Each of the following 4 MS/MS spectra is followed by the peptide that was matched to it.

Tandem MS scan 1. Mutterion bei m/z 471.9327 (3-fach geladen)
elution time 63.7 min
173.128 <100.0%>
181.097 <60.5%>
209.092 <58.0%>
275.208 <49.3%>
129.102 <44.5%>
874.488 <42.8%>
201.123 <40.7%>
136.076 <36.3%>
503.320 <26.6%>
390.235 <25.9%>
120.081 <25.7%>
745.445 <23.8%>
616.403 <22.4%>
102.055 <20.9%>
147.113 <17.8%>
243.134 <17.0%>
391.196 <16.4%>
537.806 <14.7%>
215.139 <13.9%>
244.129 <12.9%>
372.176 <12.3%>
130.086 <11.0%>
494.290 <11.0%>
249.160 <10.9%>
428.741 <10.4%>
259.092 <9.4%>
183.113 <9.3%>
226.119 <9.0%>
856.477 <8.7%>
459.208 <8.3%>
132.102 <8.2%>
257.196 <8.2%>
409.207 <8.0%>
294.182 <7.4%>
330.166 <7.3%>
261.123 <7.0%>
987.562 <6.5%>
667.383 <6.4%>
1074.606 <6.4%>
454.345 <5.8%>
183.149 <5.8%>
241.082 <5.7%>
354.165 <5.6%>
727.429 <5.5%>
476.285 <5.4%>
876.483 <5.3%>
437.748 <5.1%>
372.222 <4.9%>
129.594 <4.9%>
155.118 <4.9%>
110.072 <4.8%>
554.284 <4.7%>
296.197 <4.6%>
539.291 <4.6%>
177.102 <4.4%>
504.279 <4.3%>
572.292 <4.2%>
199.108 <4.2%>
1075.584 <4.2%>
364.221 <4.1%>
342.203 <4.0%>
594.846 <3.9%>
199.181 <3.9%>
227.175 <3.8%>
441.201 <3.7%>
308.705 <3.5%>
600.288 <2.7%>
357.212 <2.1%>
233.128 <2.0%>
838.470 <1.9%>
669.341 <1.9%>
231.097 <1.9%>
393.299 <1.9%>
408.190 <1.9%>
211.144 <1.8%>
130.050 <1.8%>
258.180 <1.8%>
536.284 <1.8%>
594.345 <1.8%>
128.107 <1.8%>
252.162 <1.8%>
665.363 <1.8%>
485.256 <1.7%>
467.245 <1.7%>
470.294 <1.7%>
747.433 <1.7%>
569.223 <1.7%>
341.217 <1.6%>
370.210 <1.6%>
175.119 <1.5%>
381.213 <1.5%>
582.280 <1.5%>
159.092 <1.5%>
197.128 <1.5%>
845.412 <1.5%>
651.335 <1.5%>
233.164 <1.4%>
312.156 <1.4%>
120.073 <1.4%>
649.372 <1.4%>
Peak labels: 147.11: y1 +K | 275.21: y2 +K | 390.24: y3 +D | 503.32: y4 +L | 252.16: y4(2+) | 616.40: y5 +L | 308.71: y5(2+) | 745.45: y6 +E | 874.49: y7 +E | 437.75: y7(2+) | 494.29: y8(2+) +L | 1074.61: y9 +S | 537.81: y9(2+) | 594.35: y10(2+) +L | 669.34: b6 | 129.10: y1-H2O | 130.09: y1-NH3 | 257.20: y2-H2O | 258.18: y2-NH3 | 129.59: y2-NH3(2+) | 372.22: y3-H2O | 727.43: y6-H2O | 364.22: y6-H2O(2+) | 856.48: y7-H2O | 428.74: y7-H2O(2+) | 209.09: b2-H2O | 409.21: b4-H2O | 651.34: b6-H2O | 102.06: a1 | 199.11: a2 | 312.16: internal SLE-H2O | 330.17: internal SLE | 342.20: internal LLD | 354.17: internal LEE-H2O | 357.21: internal LDK | 372.18: internal LEE | 459.21: internal SLEE | 470.29: internal LLDK
Best hit: EPLSLEELLDKK (almost certain)

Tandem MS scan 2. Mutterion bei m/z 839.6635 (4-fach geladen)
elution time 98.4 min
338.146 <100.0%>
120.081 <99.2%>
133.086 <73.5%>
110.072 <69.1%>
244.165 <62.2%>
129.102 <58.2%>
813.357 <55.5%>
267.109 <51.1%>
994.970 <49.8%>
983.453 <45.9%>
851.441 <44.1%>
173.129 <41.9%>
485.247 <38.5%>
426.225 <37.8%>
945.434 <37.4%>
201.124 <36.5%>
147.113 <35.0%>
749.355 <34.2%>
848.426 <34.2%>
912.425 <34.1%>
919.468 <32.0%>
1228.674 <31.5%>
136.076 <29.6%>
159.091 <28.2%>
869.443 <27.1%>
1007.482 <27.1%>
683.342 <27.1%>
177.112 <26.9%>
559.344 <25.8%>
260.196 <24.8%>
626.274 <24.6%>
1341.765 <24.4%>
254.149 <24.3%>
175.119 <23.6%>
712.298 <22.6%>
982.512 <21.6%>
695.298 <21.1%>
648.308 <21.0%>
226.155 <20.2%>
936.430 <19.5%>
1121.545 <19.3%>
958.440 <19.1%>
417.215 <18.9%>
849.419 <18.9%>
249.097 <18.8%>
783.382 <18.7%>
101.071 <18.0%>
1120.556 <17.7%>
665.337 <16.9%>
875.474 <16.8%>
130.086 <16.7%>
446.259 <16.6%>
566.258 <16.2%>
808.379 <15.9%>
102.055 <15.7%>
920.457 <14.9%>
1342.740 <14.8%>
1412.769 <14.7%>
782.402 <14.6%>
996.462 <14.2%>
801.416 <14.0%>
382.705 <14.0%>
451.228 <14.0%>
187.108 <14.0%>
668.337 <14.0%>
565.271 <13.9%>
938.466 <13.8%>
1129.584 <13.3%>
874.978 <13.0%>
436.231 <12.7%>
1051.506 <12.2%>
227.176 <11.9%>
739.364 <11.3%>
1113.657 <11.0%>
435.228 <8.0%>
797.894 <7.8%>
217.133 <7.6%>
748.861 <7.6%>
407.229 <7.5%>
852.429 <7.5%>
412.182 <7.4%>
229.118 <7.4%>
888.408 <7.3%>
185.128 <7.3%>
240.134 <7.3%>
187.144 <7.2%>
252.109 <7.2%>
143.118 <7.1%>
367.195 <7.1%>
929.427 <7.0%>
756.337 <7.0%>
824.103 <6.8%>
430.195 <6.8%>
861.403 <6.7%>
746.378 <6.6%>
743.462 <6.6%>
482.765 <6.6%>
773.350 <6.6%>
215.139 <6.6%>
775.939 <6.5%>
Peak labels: 175.12: y1 +R | 436.23: y3 +NF | 565.27: y4 +E | 712.30: y5 +M[Oxidation] | 813.36: y6 +T | 912.43: y7 +V | 983.45: y8 +A | 746.38: b6 | 861.40: b7 +D | 945.43: b16(2+) | 994.97: b17(2+) +V | 1051.51: b18(2+) +L | 848.43: b23(3+) | 648.31: y5-CH4SO | 749.36: y6-CH4SO | 240.13: b2-H2O | 936.43: b16-H2O(2+) | 1121.55: b20-H2O(2+) | 102.06: a1 | 120.08: immonium F
Best hit: EKM[Oxidation]DLIDLEDDKIDAEVLASLAVTM[Oxidation]ENFR (highly likely)

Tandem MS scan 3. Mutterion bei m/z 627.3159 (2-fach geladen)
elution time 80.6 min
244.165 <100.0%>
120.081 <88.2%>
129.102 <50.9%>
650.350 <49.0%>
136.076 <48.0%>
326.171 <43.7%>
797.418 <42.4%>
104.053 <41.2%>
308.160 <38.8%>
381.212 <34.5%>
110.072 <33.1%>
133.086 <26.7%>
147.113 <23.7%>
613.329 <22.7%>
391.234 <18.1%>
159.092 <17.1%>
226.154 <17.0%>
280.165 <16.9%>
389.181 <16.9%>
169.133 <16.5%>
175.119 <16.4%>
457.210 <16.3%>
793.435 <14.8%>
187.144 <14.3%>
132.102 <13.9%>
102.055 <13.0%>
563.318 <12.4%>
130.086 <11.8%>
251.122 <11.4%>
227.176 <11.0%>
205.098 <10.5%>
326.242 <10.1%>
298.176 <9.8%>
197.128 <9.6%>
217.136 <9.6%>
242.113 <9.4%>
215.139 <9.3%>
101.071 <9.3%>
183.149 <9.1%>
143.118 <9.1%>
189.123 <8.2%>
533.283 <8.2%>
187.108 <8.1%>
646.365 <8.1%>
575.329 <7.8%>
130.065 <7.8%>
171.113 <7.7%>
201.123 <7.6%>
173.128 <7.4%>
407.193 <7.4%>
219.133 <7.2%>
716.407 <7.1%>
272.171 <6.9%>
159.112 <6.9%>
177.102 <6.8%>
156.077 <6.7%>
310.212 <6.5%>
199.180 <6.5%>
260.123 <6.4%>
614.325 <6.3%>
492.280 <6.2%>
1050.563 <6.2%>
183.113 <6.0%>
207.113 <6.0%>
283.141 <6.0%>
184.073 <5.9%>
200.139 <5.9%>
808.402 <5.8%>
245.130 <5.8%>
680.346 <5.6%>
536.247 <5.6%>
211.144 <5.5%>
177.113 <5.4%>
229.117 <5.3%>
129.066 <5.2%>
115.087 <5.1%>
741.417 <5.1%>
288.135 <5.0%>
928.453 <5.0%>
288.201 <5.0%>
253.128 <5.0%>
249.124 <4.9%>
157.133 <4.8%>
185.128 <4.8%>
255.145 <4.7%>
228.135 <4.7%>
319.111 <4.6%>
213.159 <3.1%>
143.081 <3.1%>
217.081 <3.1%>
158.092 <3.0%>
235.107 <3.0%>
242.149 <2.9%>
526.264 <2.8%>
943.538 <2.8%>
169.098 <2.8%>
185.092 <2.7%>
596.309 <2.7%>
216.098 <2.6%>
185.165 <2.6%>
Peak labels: 147.11: y1 +K | 244.17: y2 +P | 391.23: y3 +F | 492.28: y4 +T | 563.32: y5 +A | 650.35: y6 +S | 797.42: y7 +F | 928.45: y8 +M | 326.17: b3 +[Gln->pyro-Glu]-QTL | 457.21: b4 +M | 129.10: y1-H2O | 130.09: y1-NH3 | 226.15: y2-H2O | 308.16: b3-H2O | 185.09: a2 | 298.18: a3 | 242.11: internal SAT-H2O | 260.12: internal SAT | 407.19: internal FSAT | 101.07: immonium Q | 104.05: immonium M | 120.08: immonium F
Best hit: [Gln->pyro-Glu]-QTLMFSATFPK (almost certain)

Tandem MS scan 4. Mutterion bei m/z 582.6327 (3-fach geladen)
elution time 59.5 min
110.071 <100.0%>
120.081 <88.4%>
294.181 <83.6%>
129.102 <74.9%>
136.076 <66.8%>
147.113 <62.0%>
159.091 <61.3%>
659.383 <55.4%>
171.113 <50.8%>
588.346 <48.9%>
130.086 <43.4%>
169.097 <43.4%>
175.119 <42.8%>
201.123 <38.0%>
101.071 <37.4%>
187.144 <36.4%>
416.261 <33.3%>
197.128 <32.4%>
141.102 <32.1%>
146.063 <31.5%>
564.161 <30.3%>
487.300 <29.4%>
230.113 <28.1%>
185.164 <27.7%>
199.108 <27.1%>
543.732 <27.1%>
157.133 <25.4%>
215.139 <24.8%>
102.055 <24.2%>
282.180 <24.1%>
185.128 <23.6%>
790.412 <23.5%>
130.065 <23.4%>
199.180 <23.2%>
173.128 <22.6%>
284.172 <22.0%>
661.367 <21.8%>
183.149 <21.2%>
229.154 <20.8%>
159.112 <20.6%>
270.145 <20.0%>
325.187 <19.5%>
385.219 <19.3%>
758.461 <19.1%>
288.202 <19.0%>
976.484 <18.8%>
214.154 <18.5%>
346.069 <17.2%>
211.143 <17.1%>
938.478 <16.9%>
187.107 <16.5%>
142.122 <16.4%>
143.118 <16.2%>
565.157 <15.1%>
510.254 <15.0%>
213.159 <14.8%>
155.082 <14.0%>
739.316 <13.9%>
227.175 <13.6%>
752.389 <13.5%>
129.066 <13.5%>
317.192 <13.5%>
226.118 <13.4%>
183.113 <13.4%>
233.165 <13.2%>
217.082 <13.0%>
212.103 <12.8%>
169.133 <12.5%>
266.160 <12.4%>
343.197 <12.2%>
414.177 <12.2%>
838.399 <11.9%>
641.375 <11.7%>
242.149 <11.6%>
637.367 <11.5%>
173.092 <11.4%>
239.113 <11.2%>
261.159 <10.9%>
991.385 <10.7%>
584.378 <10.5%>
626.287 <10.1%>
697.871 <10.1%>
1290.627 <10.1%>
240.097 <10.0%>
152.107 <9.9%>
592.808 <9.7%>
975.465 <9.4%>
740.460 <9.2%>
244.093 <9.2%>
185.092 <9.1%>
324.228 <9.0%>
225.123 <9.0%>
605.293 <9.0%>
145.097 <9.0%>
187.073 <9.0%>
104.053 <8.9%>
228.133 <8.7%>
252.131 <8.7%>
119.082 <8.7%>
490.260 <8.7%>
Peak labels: 147.11: y1 +K | 284.17: y2 +H | 385.22: y3 +T | 661.37: y5 +YL | 790.41: y6 +E | 976.48: y7 +W | 215.14: b2 +LT | 343.20: b3 +Q | 129.10: y1-H2O | 130.09: y1-NH3 | 266.16: y2-H2O | 197.13: b2-H2O | 325.19: b3-H2O | 752.39: b7-H2O | 938.48: b8-H2O | 187.14: a2 | 101.07: immonium Q | 102.06: immonium E | 110.07: immonium H | 136.08: immonium Y | 159.09: immonium W
Best hit: LTQIADQWEYLTHK (almost certain)

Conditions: Sample origin: Drosophila melanogaster. Protease used: trypsin. Tandem mass spectra were obtained on Q Exactive by means of HCD fragmentation.